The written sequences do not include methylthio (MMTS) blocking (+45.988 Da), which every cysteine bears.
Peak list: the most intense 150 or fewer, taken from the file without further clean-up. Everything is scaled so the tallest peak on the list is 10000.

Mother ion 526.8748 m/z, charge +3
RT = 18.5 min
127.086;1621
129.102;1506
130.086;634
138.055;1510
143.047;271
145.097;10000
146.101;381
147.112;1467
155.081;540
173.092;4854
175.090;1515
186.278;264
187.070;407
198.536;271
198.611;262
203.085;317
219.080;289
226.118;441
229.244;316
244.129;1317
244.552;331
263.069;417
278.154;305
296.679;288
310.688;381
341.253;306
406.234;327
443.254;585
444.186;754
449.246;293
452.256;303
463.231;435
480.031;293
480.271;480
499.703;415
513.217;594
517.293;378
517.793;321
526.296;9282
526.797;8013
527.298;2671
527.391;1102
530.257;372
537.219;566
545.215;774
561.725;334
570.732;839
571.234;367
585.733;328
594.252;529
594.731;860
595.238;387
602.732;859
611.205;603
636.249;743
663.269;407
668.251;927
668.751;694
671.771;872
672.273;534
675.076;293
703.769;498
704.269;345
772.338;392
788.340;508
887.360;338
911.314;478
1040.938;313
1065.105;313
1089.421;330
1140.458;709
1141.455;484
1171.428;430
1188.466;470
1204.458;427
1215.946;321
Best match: TAAM(ox)DGEDGHDANMK (confidence 98%)
Modifications: oxidation on M4; Molecular formula: C60H95N19O27S2; Monoisotopic mass: 1577.6086 Da; Backbone bonds with an ion: 9 of 14; Organism: Marchantia polymorpha; Neutral mass: 1577.603 Da; Residues the ladder does not order: T1-A2, G6-E7, G9-D11, A12-N13
Ion assignments:
129.102	y1-H2O
130.086	y1-NH3
145.097	a2
146.101	a2 M+1
147.112	y1
155.081	b2-H2O
173.092	b2
187.070	int(GE)
219.080	int(AM(ox))
226.118	b3-H2O
244.129	b3
263.069	int(M(ox)D)
278.154	y2
444.186	y8 2+
463.231	y4
499.703	y9-H2O 2+
537.219	y10 2+
594.731	y11 2+
595.238	y11 2+ M+1
636.249	y12-CH4SO 2+
668.251	y12 2+
668.751	y12 2+ M+1
671.771	y13-CH4SO 2+
672.273	y13-CH4SO 2+ M+1
703.769	y13 2+
704.269	y13 2+ M+1
772.338	y7
887.360	y8
1171.428	y11-NH3
1188.466	y11

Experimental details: Sample species: Marchantia polymorpha. Protein cleavage by trypsin. Mass spectrometer Orbitrap Exploris 480, fragmentation HCD.